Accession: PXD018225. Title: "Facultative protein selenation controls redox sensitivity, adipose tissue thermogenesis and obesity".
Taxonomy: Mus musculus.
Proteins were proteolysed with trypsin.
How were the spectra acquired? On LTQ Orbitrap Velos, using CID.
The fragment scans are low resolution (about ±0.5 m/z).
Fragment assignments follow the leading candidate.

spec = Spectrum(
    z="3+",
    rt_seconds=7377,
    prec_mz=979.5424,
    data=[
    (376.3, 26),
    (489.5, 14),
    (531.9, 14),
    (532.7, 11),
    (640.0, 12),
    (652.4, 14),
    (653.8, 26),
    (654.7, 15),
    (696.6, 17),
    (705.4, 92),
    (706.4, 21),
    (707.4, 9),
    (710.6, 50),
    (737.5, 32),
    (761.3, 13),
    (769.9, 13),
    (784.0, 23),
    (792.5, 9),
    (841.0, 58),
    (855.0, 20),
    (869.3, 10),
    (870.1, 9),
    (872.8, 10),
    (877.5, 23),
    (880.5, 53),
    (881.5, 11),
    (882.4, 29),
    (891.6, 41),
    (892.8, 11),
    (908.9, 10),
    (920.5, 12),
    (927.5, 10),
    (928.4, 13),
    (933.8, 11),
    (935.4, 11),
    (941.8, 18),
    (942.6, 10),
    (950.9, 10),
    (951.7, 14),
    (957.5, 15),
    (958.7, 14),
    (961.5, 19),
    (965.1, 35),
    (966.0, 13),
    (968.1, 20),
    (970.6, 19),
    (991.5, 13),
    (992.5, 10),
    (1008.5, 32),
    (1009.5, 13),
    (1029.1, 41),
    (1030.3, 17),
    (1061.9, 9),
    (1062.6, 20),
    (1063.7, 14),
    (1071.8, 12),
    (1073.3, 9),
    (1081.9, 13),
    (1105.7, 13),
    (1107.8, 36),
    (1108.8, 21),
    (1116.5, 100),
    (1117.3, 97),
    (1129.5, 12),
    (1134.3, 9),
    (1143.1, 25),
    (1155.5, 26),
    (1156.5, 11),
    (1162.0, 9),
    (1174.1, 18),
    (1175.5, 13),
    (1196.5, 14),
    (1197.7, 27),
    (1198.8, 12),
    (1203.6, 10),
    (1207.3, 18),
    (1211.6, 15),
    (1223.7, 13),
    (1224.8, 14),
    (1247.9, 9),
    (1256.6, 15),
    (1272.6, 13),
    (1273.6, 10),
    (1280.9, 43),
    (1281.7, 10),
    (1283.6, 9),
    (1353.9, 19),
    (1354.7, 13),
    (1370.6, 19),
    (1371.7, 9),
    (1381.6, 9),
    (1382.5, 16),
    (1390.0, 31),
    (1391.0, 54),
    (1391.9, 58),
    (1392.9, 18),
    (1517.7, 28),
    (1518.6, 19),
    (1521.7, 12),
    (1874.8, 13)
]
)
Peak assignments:
376.3	y1 +K[+229.1629]
652.4	y3 +YL
880.5	y4 +C[+125.0477]
1008.5	y5 +Q
1155.5	y6 +F
1256.6	y7 +T
1370.6	y8 +N
1517.7	y9 +F
1116.5	y13^2
1174.1	y14^2 +D
1223.7	y15^2 +V
1280.9	y16^2 +N
705.4	b4
1062.6	b5 +K[+229.1629]
531.9	b5^2
710.6	b8^2 +PFI
784.0	b9^2 +F
841.0	b10^2 +N
891.6	b11^2 +T
965.1	b12^2 +F
1029.1	b13^2 +Q
1143.1	b14^2 +C[+125.0477]
1224.8	b15^2 +Y
991.5	y5-17
1107.8	y13-18^2
882.4	b11-18^2
1134.3	b14-18^2
706.4	b4 13C
881.5	y4 13C
992.5	y5-17 13C
1009.5	y5 13C
1063.7	b5 13C
1156.5	y6 13C
1371.7	y8 13C
1518.6	y9 13C
Leading candidate: [+229.1629]-FNVDK[+229.1629]PFIFNTFQC[+125.0477]YLK[+229.1629]
Match confidence: 0.99
Precursor mass error: +4.7 ppm | Matched intensity: 48% | Backbone bonds with an ion: 14 of 16 | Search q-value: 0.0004 | Species: Mus musculus | Stretches of unproven order: P6-I8